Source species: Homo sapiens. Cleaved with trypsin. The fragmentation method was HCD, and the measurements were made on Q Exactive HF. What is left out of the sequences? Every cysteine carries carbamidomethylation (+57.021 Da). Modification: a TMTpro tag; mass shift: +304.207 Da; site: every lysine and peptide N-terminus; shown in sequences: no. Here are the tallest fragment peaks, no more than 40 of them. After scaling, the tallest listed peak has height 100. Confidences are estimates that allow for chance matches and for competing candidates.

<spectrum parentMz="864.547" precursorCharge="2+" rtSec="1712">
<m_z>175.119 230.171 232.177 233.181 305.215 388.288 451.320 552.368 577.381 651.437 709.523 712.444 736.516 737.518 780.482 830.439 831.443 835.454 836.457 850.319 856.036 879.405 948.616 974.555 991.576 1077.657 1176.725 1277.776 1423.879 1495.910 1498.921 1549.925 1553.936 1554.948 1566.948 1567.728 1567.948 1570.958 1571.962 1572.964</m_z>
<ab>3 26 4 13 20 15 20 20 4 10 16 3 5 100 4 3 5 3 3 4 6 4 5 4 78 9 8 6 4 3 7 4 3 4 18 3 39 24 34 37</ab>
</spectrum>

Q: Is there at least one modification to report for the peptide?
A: No modification to report.

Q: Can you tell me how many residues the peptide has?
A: 7 residues in total.

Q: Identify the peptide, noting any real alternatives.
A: KPNEVTK, probability 0.98

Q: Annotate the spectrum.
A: 451.32 = y1; 552.37 = y2; 651.44 = y3; 780.48 = y4; 991.58 = y6; 737.52 = b1; 948.62 = b3; 1077.66 = b4; 1176.73 = b5; 1277.78 = b6; 974.56 = y6-NH3; 709.52 = a1; 856.04 = prec-NH3²⁺; 305.22 = whole tag

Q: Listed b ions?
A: b1, b3, b4, b5 and b6.

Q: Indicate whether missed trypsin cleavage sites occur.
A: Zero.